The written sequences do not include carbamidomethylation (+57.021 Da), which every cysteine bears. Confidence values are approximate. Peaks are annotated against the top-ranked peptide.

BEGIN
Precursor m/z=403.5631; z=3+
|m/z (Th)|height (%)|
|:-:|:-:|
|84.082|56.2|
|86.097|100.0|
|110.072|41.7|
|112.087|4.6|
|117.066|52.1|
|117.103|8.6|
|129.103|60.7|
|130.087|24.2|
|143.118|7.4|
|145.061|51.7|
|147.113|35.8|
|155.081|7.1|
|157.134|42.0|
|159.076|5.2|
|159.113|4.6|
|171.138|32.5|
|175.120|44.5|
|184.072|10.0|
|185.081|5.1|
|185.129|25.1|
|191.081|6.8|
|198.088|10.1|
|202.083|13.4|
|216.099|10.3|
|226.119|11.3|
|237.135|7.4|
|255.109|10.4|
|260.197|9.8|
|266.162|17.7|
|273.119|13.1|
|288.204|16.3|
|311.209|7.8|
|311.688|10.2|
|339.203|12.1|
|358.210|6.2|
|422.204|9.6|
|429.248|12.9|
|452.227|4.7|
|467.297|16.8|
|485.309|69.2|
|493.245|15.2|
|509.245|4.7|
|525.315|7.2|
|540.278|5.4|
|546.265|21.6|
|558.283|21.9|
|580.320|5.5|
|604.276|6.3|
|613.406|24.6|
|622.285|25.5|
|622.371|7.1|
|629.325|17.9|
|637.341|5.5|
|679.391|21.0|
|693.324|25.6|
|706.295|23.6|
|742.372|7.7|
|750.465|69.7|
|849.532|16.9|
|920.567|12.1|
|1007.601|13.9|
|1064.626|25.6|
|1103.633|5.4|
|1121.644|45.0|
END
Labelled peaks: imm. K-NH3 84.082 | imm. L/I 86.097 | imm. H 110.072 | a2 117.066 | y1-H2O 129.103 | y1-NH3 130.087 | b2 145.061 | y1 147.113 | internal PG 155.081 | internal AL-CO 157.134 | internal SA 159.076 | b3-H2O 184.072 | internal AL 185.129 | internal GSA-H2O 198.088 | b3 202.083 | internal GSA 216.099 | internal PGA 226.119 | internal VH 237.135 | y2 260.197 | internal HK 266.162 | internal GGSA 273.119 | internal PGAL 339.203 | y5 485.309 | y6 613.406 | y7 750.465 | y8 849.532 | y9 920.567 | y10 1007.601 | y11 1064.626 | y12-H2O 1103.633 | y12 1121.644
Ranked matches: {"SGGSAVHKPGALK": "99%"}
PTMs: none
Formula: C52H89N17O16
Matched intensity: 68%
Backbone bonds with an ion: 10 of 12
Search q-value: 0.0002
From protein: Hypervirulence associated protein TUDOR domain-containing protein (SRIMR7_14905, A0ABY3Z0E9)
Location: 58-70
Taxon: Streptomyces rimosus
Stretches of unproven order: P9-A11

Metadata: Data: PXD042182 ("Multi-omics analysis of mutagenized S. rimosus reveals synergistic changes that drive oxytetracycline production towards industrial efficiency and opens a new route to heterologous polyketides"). organism=Streptomyces rimosus subsp. rimosus. Conditions of this sample: material: cells. Proteins were cut into peptides with trypsin. These spectra were measured on Q Exactive HF. Multiply charged fragments may be listed at their singly charged m/z, since the data were charge-deconvoluted.